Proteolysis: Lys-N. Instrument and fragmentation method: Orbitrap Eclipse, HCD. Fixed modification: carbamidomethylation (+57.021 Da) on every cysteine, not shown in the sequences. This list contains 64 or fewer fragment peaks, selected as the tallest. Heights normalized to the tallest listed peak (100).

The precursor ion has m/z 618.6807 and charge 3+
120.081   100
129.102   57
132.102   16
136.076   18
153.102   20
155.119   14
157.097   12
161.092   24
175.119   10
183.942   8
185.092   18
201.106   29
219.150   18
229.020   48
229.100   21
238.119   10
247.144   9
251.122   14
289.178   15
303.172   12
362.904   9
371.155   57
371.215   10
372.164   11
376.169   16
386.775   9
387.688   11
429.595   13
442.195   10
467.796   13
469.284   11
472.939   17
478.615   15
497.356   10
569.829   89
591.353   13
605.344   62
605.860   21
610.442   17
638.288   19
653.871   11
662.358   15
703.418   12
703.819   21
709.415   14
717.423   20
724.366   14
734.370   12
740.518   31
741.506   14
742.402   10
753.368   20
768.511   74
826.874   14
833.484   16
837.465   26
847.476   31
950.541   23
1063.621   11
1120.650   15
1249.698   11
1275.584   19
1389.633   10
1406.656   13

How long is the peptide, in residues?
16 amino acid residues.

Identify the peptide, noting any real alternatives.
1. KLEPHEGLLLRFPYAA - 0.99

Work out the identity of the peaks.
120.081: imm F
605.344: b5
847.476: b14 2+
837.465: y7
161.092: y2
950.541: y8
717.423: b12 2+
136.076: imm Y
1120.650: y10
724.366: y6
734.370: b6
303.172: b5 2+
1249.698: y11
1063.621: y9
387.688: b7-NH3 2+
742.402: y13 2+

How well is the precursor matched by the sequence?
The error is +0.2 ppm, given a calculated m/z of 618.6806.